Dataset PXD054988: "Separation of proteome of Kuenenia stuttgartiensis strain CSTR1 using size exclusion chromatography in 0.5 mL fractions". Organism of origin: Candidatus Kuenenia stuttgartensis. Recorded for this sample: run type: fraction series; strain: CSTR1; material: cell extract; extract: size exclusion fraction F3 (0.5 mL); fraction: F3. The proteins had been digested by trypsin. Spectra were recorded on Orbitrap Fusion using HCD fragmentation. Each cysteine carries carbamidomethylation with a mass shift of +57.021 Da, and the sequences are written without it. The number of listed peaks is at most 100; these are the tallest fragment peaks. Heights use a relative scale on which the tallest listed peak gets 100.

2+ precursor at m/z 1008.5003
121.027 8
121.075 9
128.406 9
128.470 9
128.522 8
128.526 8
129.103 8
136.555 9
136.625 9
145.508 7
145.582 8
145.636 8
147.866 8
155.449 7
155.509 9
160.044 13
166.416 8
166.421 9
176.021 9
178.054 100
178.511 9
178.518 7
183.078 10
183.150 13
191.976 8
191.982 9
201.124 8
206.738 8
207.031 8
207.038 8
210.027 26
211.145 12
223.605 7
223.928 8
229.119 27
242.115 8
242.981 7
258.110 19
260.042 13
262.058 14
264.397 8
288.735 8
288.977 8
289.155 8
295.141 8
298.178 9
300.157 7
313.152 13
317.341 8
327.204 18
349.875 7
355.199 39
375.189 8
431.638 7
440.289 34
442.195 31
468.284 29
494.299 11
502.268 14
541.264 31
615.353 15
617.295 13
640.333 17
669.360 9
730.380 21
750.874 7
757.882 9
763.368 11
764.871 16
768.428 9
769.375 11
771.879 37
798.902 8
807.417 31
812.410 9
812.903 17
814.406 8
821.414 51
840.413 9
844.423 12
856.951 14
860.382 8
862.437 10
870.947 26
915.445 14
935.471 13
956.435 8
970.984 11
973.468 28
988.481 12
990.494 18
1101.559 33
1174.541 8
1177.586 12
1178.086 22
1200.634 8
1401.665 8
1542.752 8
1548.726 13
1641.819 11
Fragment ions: 375.189: y(4) | 915.445: y(9) | 1401.665: y(13) | 1548.726: y(14) | 211.145: b(2) | 298.178: b(3) | 355.199: b(4) | 468.284: b(5) | 615.353: b(6) | 730.380: b(7) | 844.423: b(8) | 973.468: b(9) | 1101.559: b(10) | 1542.752: b(14) | 771.879: b(14)(2+) | 1641.819: b(15) | 821.414: b(15)(2+) | 870.947: b(16)(2+) | 935.471: b(17)(2+) | 970.984: b(18)(2+) | 258.110: y(3)-H2O | 956.435: b(9)-NH3 | 763.368: b(14)-NH3(2+) | 812.410: b(15)-H2O(2+) | 812.903: b(15)-NH3(2+) | 862.437: b(16)-NH3(2+) | 183.150: a(2) | 327.204: a(4) | 440.289: a(5) | 242.115: int(PSG) | 295.141: int(PSQ-H2O) | 300.157: int(VEA) | 313.152: int(PSQ) | 442.195: int(PSQE) | 502.268: int(PSGIF) | 541.264: int(PSQEV) | 617.295: int(PSGIFD) | 640.333: int(PSQEVV)
Peptide call: LPSGIFDNEKPSQEVVEAG
Assignment confidence: almost certain, 98%
Mods: none; Monoisotopic mass: 2014.9848 Da; Matched intensity: 48%; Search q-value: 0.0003; Peptide ends: one end was not made by the enzyme